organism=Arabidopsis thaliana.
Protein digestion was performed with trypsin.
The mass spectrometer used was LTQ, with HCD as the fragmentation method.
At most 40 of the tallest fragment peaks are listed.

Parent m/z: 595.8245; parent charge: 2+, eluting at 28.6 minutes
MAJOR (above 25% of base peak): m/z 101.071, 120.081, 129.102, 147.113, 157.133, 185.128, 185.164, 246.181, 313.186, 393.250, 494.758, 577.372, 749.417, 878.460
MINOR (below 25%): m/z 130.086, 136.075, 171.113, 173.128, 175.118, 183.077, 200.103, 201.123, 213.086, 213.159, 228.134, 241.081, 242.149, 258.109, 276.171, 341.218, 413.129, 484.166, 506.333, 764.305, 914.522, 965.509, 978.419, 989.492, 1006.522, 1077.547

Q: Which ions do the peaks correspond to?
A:
  101.071 Imm-Q
  120.081 Imm-F
  129.102 y(1)-18
  130.086 y(1)-17
  147.113 y(1)
  157.133 a(2)
  185.128 b(2)
  200.103 internal AQ
  246.181 y(2)
  258.109 internal QE
  313.186 b(3)
  393.250 y(3)
  494.758 y(9)-18^2
  506.333 y(4)
  577.372 y(5)
  749.417 y(7)
  878.460 y(8)
  989.492 y(9)-17
  1006.522 y(9)
  1077.547 y(10)

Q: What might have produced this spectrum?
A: LAQEGDALFVK [99%]

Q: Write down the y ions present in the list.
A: y1, y2, y3, y4, y5, y7, y8, y9 and y10.

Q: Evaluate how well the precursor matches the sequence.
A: Error in ppm: +0.1 (calculated m/z 595.8244).

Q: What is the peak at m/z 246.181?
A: The ion y(2) accounts for m/z 246.181: the last 2 residues (VK), charge 1+.